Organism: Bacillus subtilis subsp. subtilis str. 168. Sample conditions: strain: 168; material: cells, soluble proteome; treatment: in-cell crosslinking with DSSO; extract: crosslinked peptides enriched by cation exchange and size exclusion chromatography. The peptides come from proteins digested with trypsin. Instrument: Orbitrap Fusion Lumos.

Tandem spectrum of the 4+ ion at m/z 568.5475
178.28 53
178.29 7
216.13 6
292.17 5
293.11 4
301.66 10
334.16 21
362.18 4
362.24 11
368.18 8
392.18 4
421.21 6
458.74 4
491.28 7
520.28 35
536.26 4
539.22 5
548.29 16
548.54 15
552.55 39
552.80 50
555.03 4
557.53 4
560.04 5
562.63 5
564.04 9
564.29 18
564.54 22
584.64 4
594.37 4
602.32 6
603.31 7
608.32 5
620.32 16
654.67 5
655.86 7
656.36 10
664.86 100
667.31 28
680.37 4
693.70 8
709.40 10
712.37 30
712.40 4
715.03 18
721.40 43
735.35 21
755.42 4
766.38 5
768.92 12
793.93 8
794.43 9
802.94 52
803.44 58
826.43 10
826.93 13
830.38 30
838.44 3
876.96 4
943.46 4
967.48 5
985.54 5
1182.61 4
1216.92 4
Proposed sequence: KYEVM(+15.99)YIIRPNIDEESKK
Certainty: 99%
PTMs: oxidation on M5; Molecular formula: C101H163N25O32S; Precursor mass error: -0.3 ppm; Bonds covered: 13 of 17; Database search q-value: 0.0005; From protein: Small ribosomal subunit protein bS6 (rpsF, P21468); Organism: Bacillus subtilis
Peaks accounted for: [(664.86, "y11^2+"), (803.44, "y13^2+ 13C"), (802.94, "y13^2+"), (552.80, "precursor-CH4SO^4+ 13C"), (721.40, "y12^2+"), (552.55, "precursor-CH4SO^4+"), (520.28, "b4"), (712.37, "b11^2+"), (830.38, "b6"), (667.31, "b5"), (564.54, "precursor-NH3^4+ 13C"), (334.16, "b5^2+"), (735.35, "y6"), (564.29, "precursor-NH3^4+"), (715.03, "y17^3+"), (620.32, "y5"), (826.93, "b13^2+ 13C"), (768.92, "b12^2+"), (362.24, "y3"), (301.66, "y5-H2O^2+"), (826.43, "b13^2+"), (656.36, "y11-H2O^2+ 13C"), (794.43, "y13-H2O^2+ 13C"), (564.04, "precursor-H2O^4+"), (368.18, "y6^2+"), (793.93, "y13-H2O^2+"), (491.28, "y4"), (603.31, "b5-CH4SO"), (655.86, "y11-H2O^2+"), (421.21, "b3"), (216.13, "int. SK"), (602.32, "y5-H2O"), (766.38, "b6-CH4SO"), (539.22, "int. YEVM(+15.99)"), (608.32, "y10^2+"), (292.17, "b2"), (943.46, "b7"), (392.18, "int. YEV"), (584.64, "y14^3+"), (293.11, "int. YE"), (712.40, "y12-H2O^2+")]